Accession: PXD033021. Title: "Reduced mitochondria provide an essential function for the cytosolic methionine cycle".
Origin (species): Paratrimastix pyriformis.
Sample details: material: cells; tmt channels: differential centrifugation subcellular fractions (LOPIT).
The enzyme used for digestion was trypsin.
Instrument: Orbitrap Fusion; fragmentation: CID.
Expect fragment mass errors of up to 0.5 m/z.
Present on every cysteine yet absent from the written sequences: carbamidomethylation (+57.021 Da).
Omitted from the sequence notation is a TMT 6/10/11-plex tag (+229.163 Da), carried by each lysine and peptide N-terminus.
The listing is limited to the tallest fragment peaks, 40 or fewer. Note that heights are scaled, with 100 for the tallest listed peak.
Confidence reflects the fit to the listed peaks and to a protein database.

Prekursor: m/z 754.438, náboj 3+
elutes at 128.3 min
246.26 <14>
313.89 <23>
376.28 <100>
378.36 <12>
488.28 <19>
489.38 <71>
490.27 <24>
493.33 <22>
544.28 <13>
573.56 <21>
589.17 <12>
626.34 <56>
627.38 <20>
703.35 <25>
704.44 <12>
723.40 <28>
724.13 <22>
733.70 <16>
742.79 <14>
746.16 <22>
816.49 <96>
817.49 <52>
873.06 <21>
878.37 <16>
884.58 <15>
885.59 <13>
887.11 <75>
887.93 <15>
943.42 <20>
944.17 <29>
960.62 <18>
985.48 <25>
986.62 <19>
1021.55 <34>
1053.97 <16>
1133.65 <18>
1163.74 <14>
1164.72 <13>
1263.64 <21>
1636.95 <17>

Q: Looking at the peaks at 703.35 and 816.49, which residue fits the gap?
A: Difference 113.14, in line with leucine or isoleucine (L/I) (residue mass 113.08).

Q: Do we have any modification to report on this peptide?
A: No, nothing to report.

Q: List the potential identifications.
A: IFVGGLPSYLTEEHIK (99%)

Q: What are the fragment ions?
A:
376.28  y1
489.38  y2
626.34  y3
313.89  y3 2+
378.36  y4 2+
884.58  y5
985.48  y6
493.33  y6 2+
723.40  y10 2+
703.35  b5
816.49  b6
1163.74  b9
887.11  b14 2+
943.42  b15 2+
573.56  b9-H2O 2+
627.38  y3 13C
704.44  b5 13C
817.49  b6 13C
986.62  y6 13C
1164.72  b9 13C

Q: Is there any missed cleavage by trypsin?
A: The peptide contains none.

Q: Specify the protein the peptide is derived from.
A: Splicing factor U2AF 50 kDa subunit (PAPYR_10408, A0ABQ8UD87), residues 456 to 471.

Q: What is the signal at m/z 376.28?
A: m/z 376.28 represents y1, namely the last residue (K), charge 1+.